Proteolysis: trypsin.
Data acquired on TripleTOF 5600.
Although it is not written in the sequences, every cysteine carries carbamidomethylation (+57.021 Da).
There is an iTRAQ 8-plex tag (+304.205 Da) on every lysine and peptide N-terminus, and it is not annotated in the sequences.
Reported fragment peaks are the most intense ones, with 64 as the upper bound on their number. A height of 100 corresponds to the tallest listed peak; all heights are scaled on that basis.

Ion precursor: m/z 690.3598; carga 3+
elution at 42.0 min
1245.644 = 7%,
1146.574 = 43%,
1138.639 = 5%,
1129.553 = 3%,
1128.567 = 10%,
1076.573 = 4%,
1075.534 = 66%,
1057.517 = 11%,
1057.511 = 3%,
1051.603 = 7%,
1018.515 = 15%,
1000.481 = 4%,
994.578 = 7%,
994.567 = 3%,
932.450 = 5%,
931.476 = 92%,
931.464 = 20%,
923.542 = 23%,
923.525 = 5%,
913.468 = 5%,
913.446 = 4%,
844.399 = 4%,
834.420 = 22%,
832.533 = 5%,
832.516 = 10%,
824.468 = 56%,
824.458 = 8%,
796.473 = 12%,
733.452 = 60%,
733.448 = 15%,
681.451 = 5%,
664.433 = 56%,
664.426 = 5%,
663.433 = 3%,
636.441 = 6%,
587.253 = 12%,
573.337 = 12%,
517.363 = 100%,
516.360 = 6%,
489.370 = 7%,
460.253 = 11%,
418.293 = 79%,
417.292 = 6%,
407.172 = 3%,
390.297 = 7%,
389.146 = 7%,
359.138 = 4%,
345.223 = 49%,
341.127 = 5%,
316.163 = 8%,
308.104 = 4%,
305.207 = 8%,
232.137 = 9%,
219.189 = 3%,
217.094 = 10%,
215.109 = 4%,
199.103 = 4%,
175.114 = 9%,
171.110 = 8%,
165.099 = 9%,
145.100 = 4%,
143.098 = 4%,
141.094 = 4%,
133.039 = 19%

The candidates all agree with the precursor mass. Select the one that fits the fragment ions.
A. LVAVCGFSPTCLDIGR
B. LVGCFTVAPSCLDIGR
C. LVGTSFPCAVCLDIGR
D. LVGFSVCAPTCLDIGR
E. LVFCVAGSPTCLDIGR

E; LVFCVAGSPTCLDIGR. Matched b and y ions per candidate: 11 for A, 6 for B, 6 for C, 9 for D and 18 for E.

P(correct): 0.99
Annotated peaks: 232.14 y2+ | 345.22 y3+ | 460.25 y4+ | 573.34 y5+ | 834.42 y7+ | 931.46 y8+ | 1018.52 y9+ | 1075.53 y10+ | 1146.57 y11+ | 1245.64 y12+ | 418.29 b1+ | 517.36 b2+ | 664.43 b3+ | 824.47 b4+ | 923.53 b5+ | 994.57 b6+ | 1051.60 b7+ | 1138.64 b8+ | 913.45 y8-H2O+ | 1000.48 y9-H2O+ | 1057.51 y10-H2O+ | 1128.57 y11-H2O+ | 1129.55 y11-NH3+ | 390.30 a1+ | 489.37 a2+ | 636.44 a3+ | 796.47 a4+ | 341.13 int(PTC-H2O) | 359.14 int(PTC) | 587.25 int(PTCLD)